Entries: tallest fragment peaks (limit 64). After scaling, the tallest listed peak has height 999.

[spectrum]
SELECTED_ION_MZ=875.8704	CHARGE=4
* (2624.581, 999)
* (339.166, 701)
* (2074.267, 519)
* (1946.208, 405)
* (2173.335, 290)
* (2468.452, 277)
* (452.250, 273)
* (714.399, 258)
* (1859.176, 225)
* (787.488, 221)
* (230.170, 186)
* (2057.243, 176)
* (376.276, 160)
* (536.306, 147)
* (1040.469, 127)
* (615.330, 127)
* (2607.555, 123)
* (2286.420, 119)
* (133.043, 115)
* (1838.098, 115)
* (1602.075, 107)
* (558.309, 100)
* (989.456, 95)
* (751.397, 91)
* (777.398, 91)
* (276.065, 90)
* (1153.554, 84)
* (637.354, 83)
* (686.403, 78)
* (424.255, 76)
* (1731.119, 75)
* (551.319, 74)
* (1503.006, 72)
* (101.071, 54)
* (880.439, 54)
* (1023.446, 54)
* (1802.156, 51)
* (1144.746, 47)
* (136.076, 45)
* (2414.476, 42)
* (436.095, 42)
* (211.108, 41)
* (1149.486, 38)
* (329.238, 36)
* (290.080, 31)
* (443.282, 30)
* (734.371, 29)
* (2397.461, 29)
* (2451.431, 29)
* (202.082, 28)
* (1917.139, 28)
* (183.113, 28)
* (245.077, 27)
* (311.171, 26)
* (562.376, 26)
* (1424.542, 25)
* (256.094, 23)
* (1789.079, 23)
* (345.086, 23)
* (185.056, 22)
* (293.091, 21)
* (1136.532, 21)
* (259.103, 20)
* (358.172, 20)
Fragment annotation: none
Proposed peptide: no confident match
Neutral mass: 3499.452 Da

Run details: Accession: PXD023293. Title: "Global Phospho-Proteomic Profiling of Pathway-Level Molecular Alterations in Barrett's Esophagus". Organism: Homo sapiens. The sample: material: esophageal biopsy; multiplexed: Barrett's esophagus, paired adjacent normal and non-Barrett's control biopsies. The peptides result from digestion with trypsin. Instrument for these spectra: Q Exactive HF-X. Where isotope peaks gave a fragment's charge, it was converted to its singly charged m/z.